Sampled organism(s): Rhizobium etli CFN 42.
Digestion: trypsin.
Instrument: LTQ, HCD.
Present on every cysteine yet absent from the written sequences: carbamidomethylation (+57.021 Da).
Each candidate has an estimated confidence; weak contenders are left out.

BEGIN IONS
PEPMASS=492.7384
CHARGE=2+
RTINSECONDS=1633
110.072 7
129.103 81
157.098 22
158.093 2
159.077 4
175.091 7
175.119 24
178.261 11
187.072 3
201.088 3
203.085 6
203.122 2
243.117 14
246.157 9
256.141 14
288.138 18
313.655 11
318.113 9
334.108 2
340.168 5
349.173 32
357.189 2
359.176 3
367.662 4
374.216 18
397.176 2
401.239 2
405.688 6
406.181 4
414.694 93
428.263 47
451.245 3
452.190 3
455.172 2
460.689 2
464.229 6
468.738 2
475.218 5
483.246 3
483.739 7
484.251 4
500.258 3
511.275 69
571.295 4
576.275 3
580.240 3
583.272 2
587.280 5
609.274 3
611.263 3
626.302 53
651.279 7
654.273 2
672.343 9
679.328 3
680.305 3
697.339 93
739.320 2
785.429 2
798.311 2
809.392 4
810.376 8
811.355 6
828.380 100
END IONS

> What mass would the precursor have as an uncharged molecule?
From (m/z − 1.00728) × 2 we get 983.462 Da.

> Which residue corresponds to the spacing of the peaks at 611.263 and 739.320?
Peak-to-peak difference 128.057; matches glutamine (Q), residue mass 128.059.

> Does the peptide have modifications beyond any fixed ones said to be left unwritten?
Nope.

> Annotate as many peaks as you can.
175.119 = y1, 246.157 = y2, 374.216 = y3, 511.275 = y4, 256.141 = y4++, 626.302 = y5, 313.655 = y5++, 697.339 = y6, 349.173 = y6++, 828.380 = y7, 414.694 = y7++, 464.229 = y8++, 157.098 = b2, 288.138 = b3, 359.176 = b4, 611.263 = b6, 739.320 = b7, 158.093 = y1-NH3, 357.189 = y3-NH3, 609.274 = y5-NH3, 679.328 = y6-H2O, 340.168 = y6-H2O++, 810.376 = y7-H2O, 811.355 = y7-NH3, 406.181 = y7-NH3++, 129.103 = a2, 583.272 = a6, 483.739 = parent-H2O++, 159.077 = int. AD-CO, 175.091 = int. MA-CO, 187.072 = int. AD, 203.085 = int. MA, 318.113 = int. MAD, 452.190 = int. ADHQ, 455.172 = int. MADH, 110.072 = imm H

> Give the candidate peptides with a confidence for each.
GVMADHQAR, probability 99%
Probably co-isolated: EAITATHSR/2 at m/z 493.26, with 201.088 = b2, 500.258 = y4, 571.295 = y5, 672.343 = y6, 785.429 = y7